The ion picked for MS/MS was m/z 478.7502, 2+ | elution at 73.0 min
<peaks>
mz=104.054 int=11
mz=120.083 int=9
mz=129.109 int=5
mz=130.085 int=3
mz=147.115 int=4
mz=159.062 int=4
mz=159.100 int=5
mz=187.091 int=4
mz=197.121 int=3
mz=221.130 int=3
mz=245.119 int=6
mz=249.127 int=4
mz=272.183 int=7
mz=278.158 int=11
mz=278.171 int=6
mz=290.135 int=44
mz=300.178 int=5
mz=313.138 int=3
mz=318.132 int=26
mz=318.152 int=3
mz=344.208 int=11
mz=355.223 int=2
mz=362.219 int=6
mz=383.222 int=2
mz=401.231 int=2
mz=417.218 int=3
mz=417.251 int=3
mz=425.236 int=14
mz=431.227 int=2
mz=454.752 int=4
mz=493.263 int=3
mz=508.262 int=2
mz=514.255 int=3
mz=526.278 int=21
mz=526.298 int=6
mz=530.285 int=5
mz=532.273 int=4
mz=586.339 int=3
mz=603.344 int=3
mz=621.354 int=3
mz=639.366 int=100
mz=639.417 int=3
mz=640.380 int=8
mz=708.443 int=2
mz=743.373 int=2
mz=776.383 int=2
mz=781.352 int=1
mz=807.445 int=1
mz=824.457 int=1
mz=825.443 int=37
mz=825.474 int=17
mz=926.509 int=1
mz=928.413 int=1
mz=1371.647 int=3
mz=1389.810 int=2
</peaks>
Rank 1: MWITFMK
Match confidence: fairly high, 90%
Other possibilities: none
PTMs: none | Share of listed intensity explained: 62% | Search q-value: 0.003 | Protein: Uncharacterized protein (CHLRE_12g490500v5, A8ILP2) | Residues: 147-153 | Taxon: Chlamydomonas reinhardtii
Fragment ions: 104.054 -> imm. M, 120.083 -> imm. F, 147.115 -> y1, 221.130 -> internal-TF-CO, 249.127 -> internal-TF, 278.158 -> y2, 290.135 -> a2, 318.132 -> b2, 508.262 -> y4-H2O, 514.255 -> b4-H2O, 526.278 -> y4, 621.354 -> y5-H2O, 639.366 -> y5, 825.443 -> y6

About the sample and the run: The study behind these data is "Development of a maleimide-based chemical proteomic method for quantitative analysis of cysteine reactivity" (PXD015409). The sample is from Chlamydomonas reinhardtii. The sample: strain: CC-2895 6145c mt-; genotype: wild type; material: cells; medium: Tris-acetate-phosphate (TAP); time: mid-log phase; treatment: N-propargylmaleimide labelling. The protein sample was treated with trypsin for digestion. Spectra from TripleTOF 5600.